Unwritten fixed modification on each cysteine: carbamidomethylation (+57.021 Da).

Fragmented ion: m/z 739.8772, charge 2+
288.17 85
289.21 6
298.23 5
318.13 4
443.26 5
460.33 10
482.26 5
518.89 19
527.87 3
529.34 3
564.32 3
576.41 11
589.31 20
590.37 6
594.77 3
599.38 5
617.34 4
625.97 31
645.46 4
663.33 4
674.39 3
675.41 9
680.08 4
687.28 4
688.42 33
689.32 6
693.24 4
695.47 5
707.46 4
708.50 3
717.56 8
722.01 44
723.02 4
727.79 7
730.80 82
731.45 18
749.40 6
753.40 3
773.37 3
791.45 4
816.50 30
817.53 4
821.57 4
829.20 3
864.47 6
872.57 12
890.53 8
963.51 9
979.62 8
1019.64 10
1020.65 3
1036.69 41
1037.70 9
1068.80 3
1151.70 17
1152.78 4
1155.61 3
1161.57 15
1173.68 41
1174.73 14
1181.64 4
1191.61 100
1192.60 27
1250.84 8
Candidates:
1) EVVDGYKVEGDLR, 99%
PTMs: none | Intensity explained: 77% | Bond coverage: 10 of 12 | Protein match: Small ribosomal subunit protein uS13 (rpsM, A6QJ68) | Protein positions: 58-70 | Taxon: Staphylococcus aureus | Order not fixed by the main ion series: G10-D11, L12-R13
Peak assignments:
1191.61,b11
288.17,y2
730.80,parent-H2O^2+
1173.68,b11-H2O
1036.69,y9
688.42,y6
625.97,y11^2+
816.50,y7
1192.60,b11 isotope
589.31,y5
518.89,y9^2+
1151.70,y10
1174.73,b11-H2O isotope
872.57,b8-H2O
576.41,y10^2+
1019.64,b9
460.33,y4
1037.70,y9 isotope
675.41,y12^2+
890.53,b8
979.62,y8
1250.84,y11
689.32,y6 isotope
590.37,y5 isotope
482.26,b5-H2O
817.53,y7 isotope
645.46,b6-H2O
663.33,b6
1152.78,y10 isotope
791.45,b7
773.37,b7-H2O
1020.65,b9 isotope

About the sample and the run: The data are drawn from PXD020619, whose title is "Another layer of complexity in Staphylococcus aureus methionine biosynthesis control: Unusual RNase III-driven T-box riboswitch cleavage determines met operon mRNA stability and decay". Sample species: Staphylococcus aureus subsp. aureus str. Newman. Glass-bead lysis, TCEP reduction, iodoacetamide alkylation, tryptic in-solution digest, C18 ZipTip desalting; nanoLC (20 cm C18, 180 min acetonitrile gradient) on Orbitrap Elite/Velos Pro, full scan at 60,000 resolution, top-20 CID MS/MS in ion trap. Cleavage enzyme: trypsin. Fragmentation: CID. Fragment masses are of low resolution, good to about 0.5 m/z.